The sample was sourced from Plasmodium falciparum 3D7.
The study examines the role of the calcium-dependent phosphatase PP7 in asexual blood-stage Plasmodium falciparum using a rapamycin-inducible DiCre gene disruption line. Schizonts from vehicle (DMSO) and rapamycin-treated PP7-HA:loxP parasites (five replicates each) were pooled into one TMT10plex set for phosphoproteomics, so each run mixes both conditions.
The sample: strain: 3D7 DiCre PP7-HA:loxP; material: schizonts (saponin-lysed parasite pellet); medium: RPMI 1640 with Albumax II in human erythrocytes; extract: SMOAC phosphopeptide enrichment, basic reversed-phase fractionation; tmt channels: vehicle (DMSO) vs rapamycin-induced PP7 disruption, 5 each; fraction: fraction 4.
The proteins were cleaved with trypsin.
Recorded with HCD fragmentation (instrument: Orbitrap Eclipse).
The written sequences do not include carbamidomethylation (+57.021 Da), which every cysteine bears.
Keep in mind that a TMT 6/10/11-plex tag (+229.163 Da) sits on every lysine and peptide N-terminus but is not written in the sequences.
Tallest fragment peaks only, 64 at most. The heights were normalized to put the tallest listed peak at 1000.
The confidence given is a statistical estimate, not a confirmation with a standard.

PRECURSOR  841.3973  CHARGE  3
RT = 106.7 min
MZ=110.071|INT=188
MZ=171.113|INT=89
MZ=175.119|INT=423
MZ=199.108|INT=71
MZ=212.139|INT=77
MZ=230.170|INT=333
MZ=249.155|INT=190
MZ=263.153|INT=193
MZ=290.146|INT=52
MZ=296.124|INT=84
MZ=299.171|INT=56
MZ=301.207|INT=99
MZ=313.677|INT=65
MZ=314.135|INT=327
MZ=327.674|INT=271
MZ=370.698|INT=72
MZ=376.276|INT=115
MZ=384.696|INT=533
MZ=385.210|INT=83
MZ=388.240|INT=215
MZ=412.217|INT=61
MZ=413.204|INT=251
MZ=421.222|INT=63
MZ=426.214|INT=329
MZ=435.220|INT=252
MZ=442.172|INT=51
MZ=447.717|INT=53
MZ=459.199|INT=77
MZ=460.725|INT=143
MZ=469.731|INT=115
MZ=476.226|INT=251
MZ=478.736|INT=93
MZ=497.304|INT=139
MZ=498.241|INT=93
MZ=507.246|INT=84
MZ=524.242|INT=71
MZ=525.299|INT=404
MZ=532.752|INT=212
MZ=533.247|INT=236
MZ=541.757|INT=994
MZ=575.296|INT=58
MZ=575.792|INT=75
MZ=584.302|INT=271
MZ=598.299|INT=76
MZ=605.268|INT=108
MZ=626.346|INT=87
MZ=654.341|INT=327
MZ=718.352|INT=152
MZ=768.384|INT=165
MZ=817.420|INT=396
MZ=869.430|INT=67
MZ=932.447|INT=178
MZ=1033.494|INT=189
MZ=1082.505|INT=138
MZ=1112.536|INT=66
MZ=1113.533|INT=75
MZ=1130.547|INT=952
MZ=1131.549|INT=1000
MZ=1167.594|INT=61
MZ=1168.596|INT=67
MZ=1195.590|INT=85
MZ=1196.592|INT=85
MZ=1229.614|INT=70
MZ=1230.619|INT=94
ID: ASHENTSGS[Phospho]LVPTDVLEWDR 60%; or ASHENTS[Phospho]GSLVPTDVLEWDR 40%
Source protein: histone acetyltransferase (PF3D7_0416400, C0H4A7); Protein's organism: Plasmodium falciparum
Assigned peaks (top candidate): 110.071 -> imm H, 171.113 -> int PT-CO, 175.119 -> y1, 199.108 -> int PT, 230.170 -> whole tag, 263.153 -> b3^2, 290.146 -> y2, 296.124 -> int PTD-H2O, 301.207 -> b1, 314.135 -> int PTD, 327.674 -> b4^2, 384.696 -> b5^2, 388.240 -> b2, 413.204 -> int VPTD, 426.214 -> b6-H2O^2, 435.220 -> b6^2, 459.199 -> y3-NH3, 469.731 -> b7-H2O^2, 476.226 -> y3, 478.736 -> b7^2, 497.304 -> a3, 498.241 -> b8-H2O^2, 507.246 -> b8^2, 525.299 -> b3, 541.757 -> b9-H3PO4^2, 598.299 -> b10-H3PO4^2, 605.268 -> y4, 626.346 -> a4, 654.341 -> b4, 718.352 -> y5, 768.384 -> b5, 817.420 -> y6, 869.430 -> b6, 932.447 -> y7, 1033.494 -> y8, 1082.505 -> b9-H3PO4, 1112.536 -> y9-H2O, 1113.533 -> y9-H2O M+1, 1130.547 -> y9, 1131.549 -> y9 M+1, 1195.590 -> b10-H3PO4, 1196.592 -> b10-H3PO4 M+1, 1229.614 -> y10, 1230.619 -> y10 M+1